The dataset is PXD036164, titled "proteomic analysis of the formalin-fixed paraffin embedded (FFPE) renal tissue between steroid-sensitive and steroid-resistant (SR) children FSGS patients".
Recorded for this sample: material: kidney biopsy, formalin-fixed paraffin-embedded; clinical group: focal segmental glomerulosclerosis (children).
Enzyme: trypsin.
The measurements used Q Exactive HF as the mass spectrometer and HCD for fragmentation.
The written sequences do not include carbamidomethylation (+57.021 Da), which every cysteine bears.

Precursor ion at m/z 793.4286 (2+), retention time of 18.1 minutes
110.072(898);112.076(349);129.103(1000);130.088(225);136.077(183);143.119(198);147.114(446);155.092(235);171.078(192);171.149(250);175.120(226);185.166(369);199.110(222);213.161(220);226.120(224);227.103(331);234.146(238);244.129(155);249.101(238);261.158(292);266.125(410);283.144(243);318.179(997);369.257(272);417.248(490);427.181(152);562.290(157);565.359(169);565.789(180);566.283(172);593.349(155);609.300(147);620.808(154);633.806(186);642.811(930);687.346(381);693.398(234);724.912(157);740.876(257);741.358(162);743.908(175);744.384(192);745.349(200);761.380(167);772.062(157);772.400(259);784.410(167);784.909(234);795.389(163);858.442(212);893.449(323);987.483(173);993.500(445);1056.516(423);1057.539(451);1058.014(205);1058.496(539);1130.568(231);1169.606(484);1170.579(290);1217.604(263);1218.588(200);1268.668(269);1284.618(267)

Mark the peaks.
| m/z | ion |
|---|---|
| 147.114 | y1 |
| 261.158 | y2 |
| 318.179 | y3 |
| 417.248 | y4 |
| 693.398 | y6 |
| 993.500 | y9 |
| 1130.568 | y10 |
| 565.789 | y10++ |
| 1217.604 | y11 |
| 609.300 | y11++ |
| 687.346 | y12++ |
| 213.161 | b2 |
| 369.257 | b3 |
| 593.349 | b5 |
| 893.449 | b8 |
| 1056.516 | b9 |
| 1169.606 | b10 |
| 1268.668 | b11 |
| 129.103 | y1-H2O |
| 130.088 | y1-NH3 |
| 244.129 | y2-NH3 |
| 185.166 | a2 |
| 784.410 | precursor-H2O++ |
| 784.909 | precursor-NH3++ |
| 110.072 | imm H |
| 136.077 | imm Y |

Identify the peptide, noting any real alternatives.
VLK(fo)SHGQDYLVGNK
ID confidence: 90%

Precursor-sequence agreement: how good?
By calculation the m/z is 793.4203, which means an error of +10.5 ppm.

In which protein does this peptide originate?
Glutathione S-transferase A1 (GSTA1, P08263), residues 139 to 152 (other genes whose proteins hold it: 1).

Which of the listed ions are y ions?
y1, y2, y3, y4, y6, y9, y10, y11 and y12.

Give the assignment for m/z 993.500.
The ion y9 gives the peak at m/z 993.500; it corresponds to the last 9 residues (GQDYLVGNK), charge 1+.